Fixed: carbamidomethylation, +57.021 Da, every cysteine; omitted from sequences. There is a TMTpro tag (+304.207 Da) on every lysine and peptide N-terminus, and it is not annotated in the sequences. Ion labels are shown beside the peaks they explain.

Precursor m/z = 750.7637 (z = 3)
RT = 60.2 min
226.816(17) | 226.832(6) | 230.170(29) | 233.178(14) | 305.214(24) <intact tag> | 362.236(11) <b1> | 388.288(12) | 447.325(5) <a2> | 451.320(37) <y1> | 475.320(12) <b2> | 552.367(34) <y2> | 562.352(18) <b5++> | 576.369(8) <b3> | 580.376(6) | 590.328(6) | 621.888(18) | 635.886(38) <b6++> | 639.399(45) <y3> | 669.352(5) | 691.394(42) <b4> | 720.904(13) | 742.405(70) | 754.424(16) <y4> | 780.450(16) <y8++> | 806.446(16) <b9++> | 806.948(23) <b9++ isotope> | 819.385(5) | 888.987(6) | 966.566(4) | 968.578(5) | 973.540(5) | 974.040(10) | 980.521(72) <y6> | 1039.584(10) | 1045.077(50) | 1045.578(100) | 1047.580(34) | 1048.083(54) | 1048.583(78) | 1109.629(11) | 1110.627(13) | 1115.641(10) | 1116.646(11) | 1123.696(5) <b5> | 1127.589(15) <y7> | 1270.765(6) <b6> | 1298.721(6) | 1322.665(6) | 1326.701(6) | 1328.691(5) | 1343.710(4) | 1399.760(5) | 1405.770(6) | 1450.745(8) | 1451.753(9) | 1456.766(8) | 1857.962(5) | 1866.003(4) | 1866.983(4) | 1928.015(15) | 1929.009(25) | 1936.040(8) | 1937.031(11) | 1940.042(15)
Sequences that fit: {"GLTDKFPEDSTK": "99%"}
Intensity explained: 37%; Cleavages seen: 10 of 11; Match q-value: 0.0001

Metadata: Proteolysis was carried out with trypsin. For these measurements the instrument was Orbitrap Fusion Lumos.